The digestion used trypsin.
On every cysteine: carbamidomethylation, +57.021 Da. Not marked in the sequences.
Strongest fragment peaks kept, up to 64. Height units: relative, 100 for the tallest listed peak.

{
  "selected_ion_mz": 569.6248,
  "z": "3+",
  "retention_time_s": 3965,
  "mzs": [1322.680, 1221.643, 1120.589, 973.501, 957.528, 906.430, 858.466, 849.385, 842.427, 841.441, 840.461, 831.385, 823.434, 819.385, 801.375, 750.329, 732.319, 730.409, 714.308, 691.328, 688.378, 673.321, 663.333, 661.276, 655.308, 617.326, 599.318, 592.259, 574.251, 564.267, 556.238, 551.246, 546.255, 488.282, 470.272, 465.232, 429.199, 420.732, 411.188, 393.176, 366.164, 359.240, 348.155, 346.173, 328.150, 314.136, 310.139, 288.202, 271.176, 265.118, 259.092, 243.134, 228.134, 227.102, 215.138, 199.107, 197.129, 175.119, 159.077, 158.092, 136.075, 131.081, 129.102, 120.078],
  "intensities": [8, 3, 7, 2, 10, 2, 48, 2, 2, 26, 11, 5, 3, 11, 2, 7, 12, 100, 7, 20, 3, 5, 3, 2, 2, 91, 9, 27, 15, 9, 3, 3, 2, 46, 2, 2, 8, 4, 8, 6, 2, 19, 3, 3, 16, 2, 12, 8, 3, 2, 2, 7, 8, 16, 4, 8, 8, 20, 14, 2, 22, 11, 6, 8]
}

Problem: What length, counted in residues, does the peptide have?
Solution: A total of 15 residues.

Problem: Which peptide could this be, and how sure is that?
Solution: ASPETTYVQLEEALR (secure)

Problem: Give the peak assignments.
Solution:
175.119	y1
288.202	y2
359.240	y3
488.282	y4
617.326	y5
730.409	y6
858.466	y7
957.528	y8
1120.589	y9
1221.643	y10
1322.680	y11
159.077	b2
750.329	b7
849.385	b8
158.092	y1-NH3
271.176	y2-NH3
470.272	y4-H2O
599.318	y5-H2O
840.461	y7-H2O
841.441	y7-NH3
420.732	y7-H2O^2
732.319	b7-H2O
831.385	b8-H2O
131.081	a2
228.134	a3
199.107	internal PE-CO
215.138	internal LE-CO
227.102	internal PE
243.134	internal LE
259.092	internal EE
265.118	internal TY
310.139	internal PET-H2O
314.136	internal SPE
328.150	internal PET
348.155	internal TTY-H2O
366.164	internal TTY
429.199	internal PETT
465.232	internal TTYV
592.259	internal PETTY
691.328	internal PETTYV
136.075	Imm-Y

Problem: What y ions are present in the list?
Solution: y1, y2, y3, y4, y5, y6, y7, y8, y9, y10 and y11.

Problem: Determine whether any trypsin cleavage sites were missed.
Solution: It has none.